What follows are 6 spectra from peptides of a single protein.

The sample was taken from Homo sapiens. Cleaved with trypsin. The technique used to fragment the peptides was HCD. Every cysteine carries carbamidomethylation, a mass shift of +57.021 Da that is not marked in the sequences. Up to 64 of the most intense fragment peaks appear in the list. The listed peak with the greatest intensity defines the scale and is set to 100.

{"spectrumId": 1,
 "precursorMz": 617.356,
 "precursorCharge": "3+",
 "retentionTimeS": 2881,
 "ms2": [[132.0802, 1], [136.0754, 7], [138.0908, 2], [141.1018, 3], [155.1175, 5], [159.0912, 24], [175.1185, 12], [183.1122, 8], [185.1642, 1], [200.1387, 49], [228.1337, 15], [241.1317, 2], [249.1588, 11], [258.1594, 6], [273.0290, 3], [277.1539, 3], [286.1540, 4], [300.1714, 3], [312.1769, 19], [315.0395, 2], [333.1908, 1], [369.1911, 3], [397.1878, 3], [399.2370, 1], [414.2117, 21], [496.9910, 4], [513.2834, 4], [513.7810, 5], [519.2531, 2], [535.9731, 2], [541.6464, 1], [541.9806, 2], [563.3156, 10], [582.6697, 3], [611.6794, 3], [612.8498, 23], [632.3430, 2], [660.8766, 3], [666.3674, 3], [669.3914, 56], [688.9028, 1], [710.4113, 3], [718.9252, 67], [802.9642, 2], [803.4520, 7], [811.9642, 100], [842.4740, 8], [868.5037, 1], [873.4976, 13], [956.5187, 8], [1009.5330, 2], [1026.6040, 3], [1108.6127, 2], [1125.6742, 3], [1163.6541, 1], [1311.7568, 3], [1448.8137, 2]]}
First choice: NLWVLVVGRFPKEHR
How sure: near certain, 99%
Labelled peaks: 159.0912: imm. W, 175.1185: y1, 200.1387: a2, 228.1337: b2, 258.1594: int(WV-CO), 286.1540: int(WV), 300.1714: int(LW), 312.1769: y2, 397.1878: b3-NH3, 399.2370: int(LWV), 414.2117: b3, 513.2834: b4, 513.7810: y8 2+, 541.6464: y13 3+, 541.9806: y13 3+ iso1, 563.3156: y9 2+, 611.6794: precursor-NH3 3+, 612.8498: y10 2+, 660.8766: y11-NH3 2+, 666.3674: y5, 669.3914: y11 2+, 710.4113: y12-NH3 2+, 718.9252: y12 2+, 802.9642: y13-H2O 2+, 803.4520: y13-NH3 2+, 811.9642: y13 2+, 868.5037: y14 2+, 1009.5330: y8-NH3

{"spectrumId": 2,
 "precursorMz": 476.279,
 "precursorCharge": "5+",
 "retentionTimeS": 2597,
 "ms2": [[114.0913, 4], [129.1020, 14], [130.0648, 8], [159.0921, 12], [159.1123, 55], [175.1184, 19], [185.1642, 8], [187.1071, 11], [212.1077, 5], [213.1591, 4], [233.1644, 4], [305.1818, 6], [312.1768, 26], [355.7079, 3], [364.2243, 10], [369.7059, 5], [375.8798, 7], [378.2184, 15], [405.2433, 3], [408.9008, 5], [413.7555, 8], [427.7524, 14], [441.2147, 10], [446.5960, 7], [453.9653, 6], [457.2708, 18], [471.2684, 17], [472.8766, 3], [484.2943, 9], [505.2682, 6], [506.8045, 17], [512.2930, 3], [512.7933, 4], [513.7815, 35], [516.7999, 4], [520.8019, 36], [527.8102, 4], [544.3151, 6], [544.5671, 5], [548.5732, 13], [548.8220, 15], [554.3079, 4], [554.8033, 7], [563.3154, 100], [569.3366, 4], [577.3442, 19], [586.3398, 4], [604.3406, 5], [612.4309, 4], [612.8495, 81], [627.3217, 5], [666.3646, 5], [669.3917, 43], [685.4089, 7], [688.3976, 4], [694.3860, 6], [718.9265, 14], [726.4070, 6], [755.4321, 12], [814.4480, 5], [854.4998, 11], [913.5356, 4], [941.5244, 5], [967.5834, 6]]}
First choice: SVKGRNLWVLVVGRFPKEHR
How sure: near certain, 99%
Labelled peaks: 159.0921: imm. W, 159.1123: a2, 175.1184: y1, 185.1642: int(VL-CO), 187.1071: b2, 212.1077: y3-H2O 2+, 213.1591: int(VL), 312.1768: y2, 375.8798: y9 3+, 408.9008: y10 3+, 441.2147: y3, 446.5960: y11 3+, 471.2684: b8 2+, 472.8766: precursor-NH3 5+, 505.2682: y8-NH3 2+, 512.2930: b9-NH3 2+, 512.7933: b9-NH3 2+ iso1, 513.7815: y8 2+, 520.8019: b9 2+, 554.3079: y9-H2O 2+, 554.8033: y9-NH3 2+, 563.3154: y9 2+, 577.3442: b10 2+, 604.3406: y10-NH3 2+, 612.8495: y10 2+, 666.3646: y5, 669.3917: y11 2+, 688.3976: y17 3+, 718.9265: y12 2+, 913.5356: a8, 941.5244: b8

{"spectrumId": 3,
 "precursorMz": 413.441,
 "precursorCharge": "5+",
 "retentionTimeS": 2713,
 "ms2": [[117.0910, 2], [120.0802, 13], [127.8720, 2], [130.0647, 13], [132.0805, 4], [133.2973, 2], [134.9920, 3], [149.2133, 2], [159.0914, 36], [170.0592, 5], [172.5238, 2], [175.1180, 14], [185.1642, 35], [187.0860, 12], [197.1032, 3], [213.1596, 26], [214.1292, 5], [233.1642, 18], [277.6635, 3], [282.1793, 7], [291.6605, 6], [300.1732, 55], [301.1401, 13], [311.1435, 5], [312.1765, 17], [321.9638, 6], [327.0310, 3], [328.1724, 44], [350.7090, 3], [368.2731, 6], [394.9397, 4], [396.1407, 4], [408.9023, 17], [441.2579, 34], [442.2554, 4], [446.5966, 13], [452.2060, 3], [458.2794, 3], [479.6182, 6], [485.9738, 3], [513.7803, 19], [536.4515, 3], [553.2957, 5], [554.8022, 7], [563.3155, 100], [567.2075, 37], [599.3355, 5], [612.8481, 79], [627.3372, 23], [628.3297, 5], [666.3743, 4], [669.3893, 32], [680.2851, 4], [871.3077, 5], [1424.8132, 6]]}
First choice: GRNLWVLVVGRFPKEHR
How sure: near certain, 99%
Labelled peaks: 120.0802: imm. F, 159.0914: imm. W, 175.1180: y1, 185.1642: int(VL-CO), 197.1032: b2-NH3, 213.1596: int(VL), 214.1292: b2, 300.1732: a3, 311.1435: b3-NH3, 312.1765: y2, 328.1724: b3, 408.9023: y10 3+, 441.2579: b4, 446.5966: y11 3+, 479.6182: y12 3+, 513.7803: y8 2+, 554.8022: y9-NH3 2+, 563.3155: y9 2+, 599.3355: a5, 612.8481: y10 2+, 627.3372: b5, 666.3743: y5, 669.3893: y11 2+

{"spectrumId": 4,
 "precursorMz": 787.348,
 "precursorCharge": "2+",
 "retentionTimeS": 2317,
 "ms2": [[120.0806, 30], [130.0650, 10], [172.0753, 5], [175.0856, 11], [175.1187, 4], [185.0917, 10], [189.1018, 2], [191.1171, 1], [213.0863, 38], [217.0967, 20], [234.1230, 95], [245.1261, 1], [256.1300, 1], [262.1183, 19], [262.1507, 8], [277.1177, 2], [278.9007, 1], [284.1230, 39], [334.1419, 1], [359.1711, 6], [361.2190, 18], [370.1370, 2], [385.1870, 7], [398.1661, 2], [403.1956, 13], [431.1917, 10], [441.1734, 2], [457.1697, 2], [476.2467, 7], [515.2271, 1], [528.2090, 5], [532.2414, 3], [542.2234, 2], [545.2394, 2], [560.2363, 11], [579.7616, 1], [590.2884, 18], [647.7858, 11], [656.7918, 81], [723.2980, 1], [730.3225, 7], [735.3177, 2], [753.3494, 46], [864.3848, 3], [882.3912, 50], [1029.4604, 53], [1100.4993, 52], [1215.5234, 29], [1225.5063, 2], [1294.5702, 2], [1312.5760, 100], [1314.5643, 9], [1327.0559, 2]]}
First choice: NFPDAFEYNN[Deamidated]VSR
How sure: near certain, 98%
Labelled peaks: 120.0806: imm. F, 175.1187: y1, 185.0917: int(PD-CO), 213.0863: int(PD), 234.1230: a2, 245.1261: y2-NH3, 262.1183: b2, 262.1507: y2, 277.1177: int(FE), 284.1230: int(PDA), 334.1419: int(DAF), 359.1711: b3, 361.2190: y3, 431.1917: int(FPDA), 457.1697: b4-NH3, 476.2467: y4, 528.2090: b5-NH3, 545.2394: b5, 560.2363: int(PDAFE), 590.2884: y5, 647.7858: y11-H2O 2+, 656.7918: y11 2+, 723.2980: int(PDAFEY), 730.3225: y12 2+, 753.3494: y6, 864.3848: y7-H2O, 882.3912: y7, 1029.4604: y8, 1100.4993: y9, 1215.5234: y10, 1294.5702: y11-H2O, 1312.5760: y11

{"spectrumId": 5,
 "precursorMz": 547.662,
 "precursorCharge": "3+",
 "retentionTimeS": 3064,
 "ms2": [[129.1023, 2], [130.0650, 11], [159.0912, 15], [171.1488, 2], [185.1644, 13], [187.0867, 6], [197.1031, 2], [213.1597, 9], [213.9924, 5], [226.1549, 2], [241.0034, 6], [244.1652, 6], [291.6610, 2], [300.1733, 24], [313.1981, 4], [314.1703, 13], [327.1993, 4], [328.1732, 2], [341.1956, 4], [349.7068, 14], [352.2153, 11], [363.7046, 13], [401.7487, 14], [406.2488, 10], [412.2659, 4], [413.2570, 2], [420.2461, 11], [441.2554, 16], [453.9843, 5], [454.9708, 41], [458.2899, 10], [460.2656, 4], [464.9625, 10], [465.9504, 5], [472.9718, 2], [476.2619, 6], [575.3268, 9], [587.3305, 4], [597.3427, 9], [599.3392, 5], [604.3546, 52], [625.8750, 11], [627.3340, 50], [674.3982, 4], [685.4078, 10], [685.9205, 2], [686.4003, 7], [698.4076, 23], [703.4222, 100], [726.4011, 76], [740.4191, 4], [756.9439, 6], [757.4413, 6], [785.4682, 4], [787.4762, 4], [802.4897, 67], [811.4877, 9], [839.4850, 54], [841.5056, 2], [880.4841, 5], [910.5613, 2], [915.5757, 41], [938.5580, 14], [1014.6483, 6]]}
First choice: GRNLWVLVVGRFPK
How sure: near certain, 99%
Labelled peaks: 129.1023: y1-H2O, 159.0912: imm. W, 185.1644: int(VL-CO), 197.1031: b2-NH3, 213.1597: int(VL), 226.1549: y2-H2O, 244.1652: y2, 300.1733: a3, 313.1981: int(VGR), 314.1703: b5 2+, 328.1732: b3, 352.2153: y6 2+, 363.7046: b6 2+, 401.7487: y7 2+, 412.2659: int(VVGR), 413.2570: a4, 420.2461: b7 2+, 441.2554: b4, 458.2899: y8 2+, 460.2656: int(VGRF), 587.3305: y5-NH3, 599.3392: a5, 604.3546: y5, 625.8750: b11 2+, 627.3340: b5, 686.4003: y6-NH3, 698.4076: a6, 703.4222: y6, 726.4011: b6, 785.4682: y7-NH3, 802.4897: y7, 811.4877: a7, 839.4850: b7, 910.5613: a8, 915.5757: y8, 938.5580: b8, 1014.6483: y9

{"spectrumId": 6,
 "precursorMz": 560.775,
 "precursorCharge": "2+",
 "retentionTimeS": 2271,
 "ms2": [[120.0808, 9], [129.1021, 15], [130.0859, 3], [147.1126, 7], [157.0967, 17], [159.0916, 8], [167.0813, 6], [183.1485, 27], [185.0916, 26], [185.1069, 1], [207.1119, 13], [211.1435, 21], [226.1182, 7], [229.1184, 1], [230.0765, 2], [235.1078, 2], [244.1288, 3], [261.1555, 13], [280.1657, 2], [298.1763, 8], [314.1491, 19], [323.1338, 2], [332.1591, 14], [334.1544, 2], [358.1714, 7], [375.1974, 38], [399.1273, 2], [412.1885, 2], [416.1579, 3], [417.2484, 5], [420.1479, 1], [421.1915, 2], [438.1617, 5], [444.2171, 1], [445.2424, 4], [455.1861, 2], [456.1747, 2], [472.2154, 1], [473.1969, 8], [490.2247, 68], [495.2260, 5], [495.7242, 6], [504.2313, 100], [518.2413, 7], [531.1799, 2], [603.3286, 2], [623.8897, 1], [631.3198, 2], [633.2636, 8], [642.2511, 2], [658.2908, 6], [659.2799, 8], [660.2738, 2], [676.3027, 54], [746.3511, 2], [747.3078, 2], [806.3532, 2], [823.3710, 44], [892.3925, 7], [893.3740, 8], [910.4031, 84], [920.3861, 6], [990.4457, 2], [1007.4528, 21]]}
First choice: LPSFWN[Deamidated]NNK
How sure: near certain, 98%
Labelled peaks: 120.0808: imm. F, 129.1021: y1-H2O, 130.0859: y1-NH3, 147.1126: y1, 157.0967: int(PS-CO), 159.0916: imm. W, 167.0813: int(PS-H2O), 183.1485: a2, 185.0916: int(PS), 207.1119: int(SF-CO), 211.1435: b2, 230.0765: int(N[Deamidated]N), 235.1078: int(SF), 244.1288: y2-NH3, 261.1555: y2, 280.1657: b3-H2O, 298.1763: b3, 314.1491: int(PSF-H2O), 332.1591: int(PSF), 334.1544: int(FW), 358.1714: y3-NH3, 375.1974: y3, 412.1885: y6 2+, 416.1579: int(WN[Deamidated]N), 417.2484: a4, 445.2424: b4, 472.2154: y4-H2O, 473.1969: y4-NH3, 490.2247: y4, 495.2260: y8-H2O 2+, 504.2313: y8 2+, 518.2413: int(PSFW), 603.3286: a5, 631.3198: b5, 633.2636: int(PSFWN[Deamidated]), 659.2799: y5-NH3, 676.3027: y5, 746.3511: b6, 747.3078: int(PSFWN[Deamidated]N), 823.3710: y6, 892.3925: y7-H2O, 893.3740: y7-NH3, 910.4031: y7, 1007.4528: y8

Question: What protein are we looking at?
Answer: Carboxypeptidase M (CPM, P14384).

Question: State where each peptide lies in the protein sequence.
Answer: SVKGRNLWVLVVGRFPKEHR (51-70), GRNLWVLVVGRFPK (54-67), GRNLWVLVVGRFPKEHR (54-70), NLWVLVVGRFPKEHR (56-70), NFPDAFEYNNVSR (155-167), LPSFWNNNK (293-301).

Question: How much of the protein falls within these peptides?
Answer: 42 of 443 residues (9%).